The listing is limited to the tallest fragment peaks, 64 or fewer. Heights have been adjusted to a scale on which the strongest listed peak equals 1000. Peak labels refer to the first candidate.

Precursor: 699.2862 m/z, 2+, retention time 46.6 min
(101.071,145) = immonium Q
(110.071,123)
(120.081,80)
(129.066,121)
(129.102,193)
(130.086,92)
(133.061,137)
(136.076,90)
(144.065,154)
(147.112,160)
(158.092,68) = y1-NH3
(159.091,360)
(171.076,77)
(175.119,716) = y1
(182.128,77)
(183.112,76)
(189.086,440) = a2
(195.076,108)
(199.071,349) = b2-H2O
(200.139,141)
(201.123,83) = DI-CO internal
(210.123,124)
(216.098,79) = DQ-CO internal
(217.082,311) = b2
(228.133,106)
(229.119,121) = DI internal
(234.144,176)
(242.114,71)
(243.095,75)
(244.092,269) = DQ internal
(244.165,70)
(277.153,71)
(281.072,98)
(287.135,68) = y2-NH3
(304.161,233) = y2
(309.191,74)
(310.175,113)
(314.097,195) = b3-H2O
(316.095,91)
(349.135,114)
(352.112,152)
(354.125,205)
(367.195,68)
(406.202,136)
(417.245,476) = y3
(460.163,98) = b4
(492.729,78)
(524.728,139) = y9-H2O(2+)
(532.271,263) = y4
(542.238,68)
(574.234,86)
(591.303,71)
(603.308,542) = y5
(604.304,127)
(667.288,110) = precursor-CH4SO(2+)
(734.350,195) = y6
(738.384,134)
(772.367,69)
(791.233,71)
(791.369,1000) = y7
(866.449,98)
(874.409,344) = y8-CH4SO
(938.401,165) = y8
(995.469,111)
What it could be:
1. DTDQM(+15.99)GMADIER (99%)
Chemical formula: C53H88N16O24S2 | Monoisotopic mass: 1396.5599 Da | Bond coverage: 9 of 11 | Measured neutral mass: 1396.558 Da | Order taken from the database: D1-T2, D3-Q4

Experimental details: Digestion was done with trypsin. Fragment spectra were generated by HCD and measured on Q Exactive.